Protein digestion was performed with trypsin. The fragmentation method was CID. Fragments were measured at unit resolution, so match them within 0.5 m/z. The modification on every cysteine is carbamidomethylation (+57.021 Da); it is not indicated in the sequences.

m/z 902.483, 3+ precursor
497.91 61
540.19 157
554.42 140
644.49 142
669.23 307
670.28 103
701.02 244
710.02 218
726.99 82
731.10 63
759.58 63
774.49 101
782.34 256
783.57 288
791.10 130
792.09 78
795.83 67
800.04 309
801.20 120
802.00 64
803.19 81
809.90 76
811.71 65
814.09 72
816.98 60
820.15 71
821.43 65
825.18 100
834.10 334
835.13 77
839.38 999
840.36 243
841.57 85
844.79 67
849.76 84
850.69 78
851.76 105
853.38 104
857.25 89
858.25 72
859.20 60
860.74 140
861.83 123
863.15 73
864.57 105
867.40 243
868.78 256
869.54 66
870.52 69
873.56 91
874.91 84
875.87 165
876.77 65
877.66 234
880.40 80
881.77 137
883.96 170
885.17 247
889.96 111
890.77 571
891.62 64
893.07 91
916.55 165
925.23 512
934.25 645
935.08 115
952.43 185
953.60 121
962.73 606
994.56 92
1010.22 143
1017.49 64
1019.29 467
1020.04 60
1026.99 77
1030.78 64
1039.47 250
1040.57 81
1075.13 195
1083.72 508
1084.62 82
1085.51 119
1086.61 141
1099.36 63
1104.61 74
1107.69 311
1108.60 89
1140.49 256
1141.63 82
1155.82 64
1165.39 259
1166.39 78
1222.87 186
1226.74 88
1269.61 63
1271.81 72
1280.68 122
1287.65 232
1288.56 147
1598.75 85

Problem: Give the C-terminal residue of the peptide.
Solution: K, that is, lysine.

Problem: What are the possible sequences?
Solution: LLSRPDVVNLPTIFTSLGLEYDDK - 0.99

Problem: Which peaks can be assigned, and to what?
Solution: 497.91 -> b9^2 | 540.19 -> y4 | 554.42 -> b10^2 | 644.49 -> y11^2 or b12-H2O^2 | 669.23 -> y5 | 670.28 -> y5 isotope | 701.02 -> y12^2 or b13-H2O^2 | 710.02 -> b13^2 | 774.49 -> b14-H2O^2 | 782.34 -> y6 | 783.57 -> b14^2 | 800.04 -> y14^2 | 825.18 -> b15-H2O^2 | 834.10 -> b15^2 | 839.38 -> y7 | 840.36 -> y7 isotope | 877.66 -> b16^2 | 925.23 -> b17-H2O^2 | 934.25 -> b17^2 | 952.43 -> y8 | 953.60 -> y8 isotope | 962.73 -> b18^2 | 994.56 -> b9 | 1010.22 -> b19-H2O^2 | 1019.29 -> b19^2 | 1039.47 -> y9 | 1040.57 -> y9 isotope | 1083.72 -> b20^2 | 1107.69 -> b10 | 1108.60 -> b10 isotope | 1140.49 -> y10 | 1141.63 -> y10 isotope | 1165.39 -> b21^2 | 1222.87 -> b22^2 | 1269.61 -> y11-H2O | 1598.75 -> y14